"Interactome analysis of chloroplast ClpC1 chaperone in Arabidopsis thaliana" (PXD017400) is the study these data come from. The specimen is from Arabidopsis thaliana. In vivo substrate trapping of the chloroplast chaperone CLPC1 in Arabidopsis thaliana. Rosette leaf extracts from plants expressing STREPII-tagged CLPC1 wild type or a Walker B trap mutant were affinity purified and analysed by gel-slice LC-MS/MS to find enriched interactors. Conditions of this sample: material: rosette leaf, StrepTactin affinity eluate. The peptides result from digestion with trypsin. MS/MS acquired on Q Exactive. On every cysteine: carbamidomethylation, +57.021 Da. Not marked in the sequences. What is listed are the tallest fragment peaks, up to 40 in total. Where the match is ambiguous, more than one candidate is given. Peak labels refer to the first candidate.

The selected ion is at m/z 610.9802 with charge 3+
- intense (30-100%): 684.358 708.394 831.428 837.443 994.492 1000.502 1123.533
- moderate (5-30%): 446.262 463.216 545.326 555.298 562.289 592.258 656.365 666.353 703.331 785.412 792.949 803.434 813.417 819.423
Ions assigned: 446.262: y4, 463.216: int(YVEA), 545.326: y5, 656.365: a6, 666.353: b6-H2O, 684.358: b6, 703.331: int(PTDIEF), 708.394: y6, 803.434: a7, 813.417: b7-H2O, 819.423: y7-H2O, 831.428: b7, 837.443: y7, 994.492: b8, 1000.502: y8, 1123.533: b9
Ranked matches:
#1 KPTDIEFYEYVEAVK (90%)
Modified residues: none
Formula: C86H127N17O27
Precursor mass error: +5.5 ppm
Backbone bonds with an ion: 6 of 14
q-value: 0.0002
Residues whose order the peaks leave open: K1-E6, E12-K15